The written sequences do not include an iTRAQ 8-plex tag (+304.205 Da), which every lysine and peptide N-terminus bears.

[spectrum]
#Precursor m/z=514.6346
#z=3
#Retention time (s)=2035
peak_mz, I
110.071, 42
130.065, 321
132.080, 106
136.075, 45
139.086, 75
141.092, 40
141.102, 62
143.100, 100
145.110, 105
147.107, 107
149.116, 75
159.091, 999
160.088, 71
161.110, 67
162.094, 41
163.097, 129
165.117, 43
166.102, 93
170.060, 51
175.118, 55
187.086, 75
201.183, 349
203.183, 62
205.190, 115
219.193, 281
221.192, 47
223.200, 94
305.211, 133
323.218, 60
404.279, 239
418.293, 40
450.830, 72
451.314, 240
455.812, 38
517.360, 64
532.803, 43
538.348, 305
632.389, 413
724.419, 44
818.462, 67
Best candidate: VLDWWSK
Conf.: 99%
Mods: only the fixed ones; Monoisotopic mass: 1540.8863 Da; Source protein: Otoferlin a (A0A3Q1EZK3); Stretches of unproven order: none
Fragment matches: imm W 159.091; intact tag 305.211; b1 404.279; y1 451.314; b2 517.360; y2 538.348; b3 632.389; y3 724.419; b4 818.462

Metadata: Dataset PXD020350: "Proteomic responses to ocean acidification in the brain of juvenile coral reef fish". Organism of origin: Acanthochromis polyacanthus. The study examines how elevated CO2 (short-term, long-term developmental and inter-generational exposure) affects the brain proteome of 5-week-old juvenile spiny damselfish whose parents were either behaviourally sensitive or tolerant to elevated CO2. Pools of three brains per treatment and parental phenotype were labelled with iTRAQ 8-plex, giving two experiments (two family lines) each mixing four CO2 treatments for two parental phenotypes. Conditions of this sample: material: whole brain; time: juvenile, 5 weeks old; extract: protein, tryptic peptides, SCX fractionated; mixed channels: control and elevated CO2 (short-term, long-term, inter-generational) for sensitive and tolerant parental phenotypes. The enzyme used for digestion was trypsin. Source instrument: Q Exactive HF.